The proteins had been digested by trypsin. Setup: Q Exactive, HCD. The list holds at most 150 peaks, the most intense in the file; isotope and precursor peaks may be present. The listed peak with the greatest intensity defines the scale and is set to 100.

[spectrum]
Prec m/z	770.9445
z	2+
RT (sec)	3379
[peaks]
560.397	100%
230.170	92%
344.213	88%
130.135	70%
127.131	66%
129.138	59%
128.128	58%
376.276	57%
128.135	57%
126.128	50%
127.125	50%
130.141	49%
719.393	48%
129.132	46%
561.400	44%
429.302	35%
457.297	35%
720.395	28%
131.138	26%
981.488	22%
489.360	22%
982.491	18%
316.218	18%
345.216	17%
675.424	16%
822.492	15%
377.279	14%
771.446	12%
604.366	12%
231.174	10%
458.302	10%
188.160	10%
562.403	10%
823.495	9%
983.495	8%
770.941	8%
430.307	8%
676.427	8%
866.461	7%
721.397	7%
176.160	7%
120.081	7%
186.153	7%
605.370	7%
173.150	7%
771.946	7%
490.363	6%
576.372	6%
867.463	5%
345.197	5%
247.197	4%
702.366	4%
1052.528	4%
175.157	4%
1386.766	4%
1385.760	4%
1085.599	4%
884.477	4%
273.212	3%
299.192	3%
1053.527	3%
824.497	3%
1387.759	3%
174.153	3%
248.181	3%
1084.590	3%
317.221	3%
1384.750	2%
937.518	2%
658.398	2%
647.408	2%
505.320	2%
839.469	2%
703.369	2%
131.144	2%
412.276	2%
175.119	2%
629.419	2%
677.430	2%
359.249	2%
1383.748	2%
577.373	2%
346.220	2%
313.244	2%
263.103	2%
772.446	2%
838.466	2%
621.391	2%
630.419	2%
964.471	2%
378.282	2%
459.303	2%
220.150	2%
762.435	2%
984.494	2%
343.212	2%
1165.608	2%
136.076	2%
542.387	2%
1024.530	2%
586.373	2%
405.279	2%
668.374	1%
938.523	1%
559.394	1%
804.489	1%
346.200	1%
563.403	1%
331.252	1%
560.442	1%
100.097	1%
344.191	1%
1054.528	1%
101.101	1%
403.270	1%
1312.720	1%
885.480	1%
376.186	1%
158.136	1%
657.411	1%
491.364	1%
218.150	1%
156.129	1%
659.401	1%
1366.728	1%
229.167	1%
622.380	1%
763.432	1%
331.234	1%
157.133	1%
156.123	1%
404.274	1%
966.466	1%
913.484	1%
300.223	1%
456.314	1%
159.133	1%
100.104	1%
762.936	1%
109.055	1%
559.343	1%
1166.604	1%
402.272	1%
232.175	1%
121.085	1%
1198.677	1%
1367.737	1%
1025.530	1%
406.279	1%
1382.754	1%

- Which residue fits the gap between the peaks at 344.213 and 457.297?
  Between the peaks lies a gap of 113.084, matching leucine or isoleucine (L/I), for which the residue mass is 113.084.

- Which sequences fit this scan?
  1) (tmt)-NIFVM(ox)SDIK(tmt) [99%]

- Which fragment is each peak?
  120.081: Imm-F; 121.085: Imm-F M+1; 126.128: tag reporter; 127.125: tag reporter; 127.131: tag reporter; 128.128: tag reporter; 128.135: tag reporter; 129.132: tag reporter; 129.138: tag reporter; 130.135: tag reporter; 130.141: tag reporter; 131.138: tag reporter; 131.144: tag reporter; 230.170: whole tag; 231.174: whole tag M+1; 232.175: whole tag M+2; 316.218: a1+; 317.221: a1+ M+1; 344.213: b1+; 345.216: b1+ M+1; 346.220: b1+ M+2; 359.249: y1-NH3+; 376.276: y1+; 377.279: y1+ M+1; 378.282: y1+ M+2; 429.302: a2+; 430.307: a2+ M+1; 457.297: b2+; 458.302: b2+ M+1; 459.303: b2+ M+2; 489.360: y2+; 490.363: y2+ M+1; 491.364: y2+ M+2; 576.372: a3+; 577.373: a3+ M+1; 586.373: y3-H2O+; 604.366: b3+; 605.370: b3+ M+1; 762.435: precursor-NH3++; 762.936: precursor-NH3++ M+1; 763.432: precursor-NH3++ M+2; 770.941: precursor++; 771.446: precursor++ M+1; 771.946: precursor++ M+2; 772.446: precursor++ M+3; 1024.530: a7+; 1025.530: a7+ M+1; 1052.528: b7+; 1053.527: b7+ M+1; 1054.528: b7+ M+2; 1084.590: y7+; 1165.608: b8+; 1166.604: b8+ M+1

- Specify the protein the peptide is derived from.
  Cilia- and flagella-associated protein 54 (Cfap54, Q8C6S9), residues 1095 to 1103.

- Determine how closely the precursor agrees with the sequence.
  Referenced to the computed m/z of 770.9441, the error is +0.5 ppm.

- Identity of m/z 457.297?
  That peak, m/z 457.297, is b2+: the first 2 residues (NI), charge 1+.

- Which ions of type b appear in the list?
  b1, b2, b3, b7 and b8.